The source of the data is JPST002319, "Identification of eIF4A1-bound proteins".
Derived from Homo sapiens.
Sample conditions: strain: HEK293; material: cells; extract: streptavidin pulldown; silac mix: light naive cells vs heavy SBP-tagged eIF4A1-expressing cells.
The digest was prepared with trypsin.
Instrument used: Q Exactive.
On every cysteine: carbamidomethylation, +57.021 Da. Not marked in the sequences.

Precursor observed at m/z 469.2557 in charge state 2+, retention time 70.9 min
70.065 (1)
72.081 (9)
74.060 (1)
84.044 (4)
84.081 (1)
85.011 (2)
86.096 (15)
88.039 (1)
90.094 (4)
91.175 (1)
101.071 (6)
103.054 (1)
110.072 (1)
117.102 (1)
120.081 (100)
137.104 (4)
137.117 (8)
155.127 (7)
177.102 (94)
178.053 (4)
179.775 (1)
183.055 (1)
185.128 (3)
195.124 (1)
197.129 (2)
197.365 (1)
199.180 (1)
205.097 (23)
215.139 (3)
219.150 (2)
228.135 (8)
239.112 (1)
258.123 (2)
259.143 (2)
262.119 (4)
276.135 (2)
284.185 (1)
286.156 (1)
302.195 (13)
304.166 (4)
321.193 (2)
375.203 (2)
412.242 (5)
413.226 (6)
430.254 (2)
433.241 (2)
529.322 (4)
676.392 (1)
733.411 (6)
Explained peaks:
mz,ion
155.13,y1 +K[Label:13C(6)15N(2)]
302.20,y2 +F
430.25,y3 +Q
529.32,y4 +V
676.39,y5 +F
733.41,y6 +G
205.10,b2 +GF
262.12,b3 +G
137.12,y1-H2O
284.19,y2-H2O
412.24,y3-H2O
413.23,y3-NH3
177.10,a2
228.14,internal VQ
276.14,internal QF
304.17,internal GFV
375.20,internal FVQ
72.08,Imm-V
84.04,Imm-Q-NH3
101.07,Imm-Q
120.08,Imm-F
Peptide: GFGFVQFK[Label:13C(6)15N(2)] (prob. 0.99)
Modified residues: a heavy SILAC label on K8
Molecular formula: C41[13C]6H64N8[15N]2O10
Theoretical neutral mass: 936.4949 Da
Mass error: +2.1 ppm
Bonds covered: 6 of 7
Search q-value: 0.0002
Protein's organism: Homo sapiens
Stretches of unproven order: G1-F2